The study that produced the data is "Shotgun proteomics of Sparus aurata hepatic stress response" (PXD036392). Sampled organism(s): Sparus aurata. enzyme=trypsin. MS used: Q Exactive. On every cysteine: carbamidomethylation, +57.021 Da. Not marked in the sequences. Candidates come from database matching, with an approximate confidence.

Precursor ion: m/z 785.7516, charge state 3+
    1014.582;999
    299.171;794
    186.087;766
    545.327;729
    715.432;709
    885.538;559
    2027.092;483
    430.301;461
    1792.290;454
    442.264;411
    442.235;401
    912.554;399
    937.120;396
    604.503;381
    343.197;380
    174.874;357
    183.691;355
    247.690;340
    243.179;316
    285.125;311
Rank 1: NAIEDGSVVSGAGALEVAVADALVK, probability 90%
Modified residues: none | Monoisotopic mass: 2354.2329 Da | Intensity explained: 54% | Bonds covered: 7 of 24 | Source protein: Chaperonin containing TCP1, subunit 6A (zeta 1) (CCT6B, A0A671X5C7) | Protein positions: 413-437 | Protein's organism: Sparus aurata | Neutral mass: 2354.233 Da
Annotated peaks: 430.301 (y4), 545.327 (y5), 715.432 (y7), 885.538 (y9), 1014.582 (y10), 186.087 (b2), 299.171 (b3), 343.197 (int GSVV)